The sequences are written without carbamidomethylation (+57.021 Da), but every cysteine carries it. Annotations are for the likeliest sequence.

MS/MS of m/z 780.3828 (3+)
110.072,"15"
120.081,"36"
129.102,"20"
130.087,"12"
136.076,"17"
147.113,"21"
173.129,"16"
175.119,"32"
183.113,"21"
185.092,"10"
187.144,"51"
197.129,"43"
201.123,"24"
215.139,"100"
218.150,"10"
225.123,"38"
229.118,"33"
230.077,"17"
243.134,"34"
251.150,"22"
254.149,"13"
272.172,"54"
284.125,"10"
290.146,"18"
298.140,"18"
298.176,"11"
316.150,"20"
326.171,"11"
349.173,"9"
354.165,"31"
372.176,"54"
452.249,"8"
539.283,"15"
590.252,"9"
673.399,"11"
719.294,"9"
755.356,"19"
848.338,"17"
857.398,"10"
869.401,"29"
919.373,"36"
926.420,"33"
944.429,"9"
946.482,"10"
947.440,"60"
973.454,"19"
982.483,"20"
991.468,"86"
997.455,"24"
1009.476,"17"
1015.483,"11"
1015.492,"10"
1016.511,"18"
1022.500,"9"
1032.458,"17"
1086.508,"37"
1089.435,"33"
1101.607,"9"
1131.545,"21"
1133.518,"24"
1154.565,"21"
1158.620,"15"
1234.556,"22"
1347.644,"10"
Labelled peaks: y_1 +K = 147.113; y_2 +A = 218.150; y_3^2+ +F = 183.113; y_4 +S = 452.249; y_5 +S = 539.283; y_7 +SE = 755.356; y_8 +N = 869.401; y_9 +L = 982.483; y_11 +TA = 1154.565; b_2 +LH = 251.150; b_7 = 857.398; b_8 +S = 944.429; b_10 +AA = 1086.508; y_1-H2O = 129.102; y_1-NH3 = 130.087; y_2-NH3 = 201.123; b_8-H2O = 926.420; b_9-H2O = 997.455; b_10-CH4SO = 1022.500; H immonium = 110.072; F immonium = 120.081
Candidate sequences:
#1 LHPM(ox)SQFSAAVTALNSESSFAK, 99%
PTMs: oxidation on M4 | Molecular formula: C102H159N27O34S | Share of listed intensity explained: 27% | Backbone bonds with an ion: 13 of 21 | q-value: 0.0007 | Measured neutral mass: 2338.127 Da

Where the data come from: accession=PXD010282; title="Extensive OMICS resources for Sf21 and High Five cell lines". Species listed for the study: Spodoptera frugiperda and Trichoplusia ni. The peptides result from digestion with trypsin. The peak lists were processed by MaxQuant, which moves fragments of known charge to their 1+ m/z.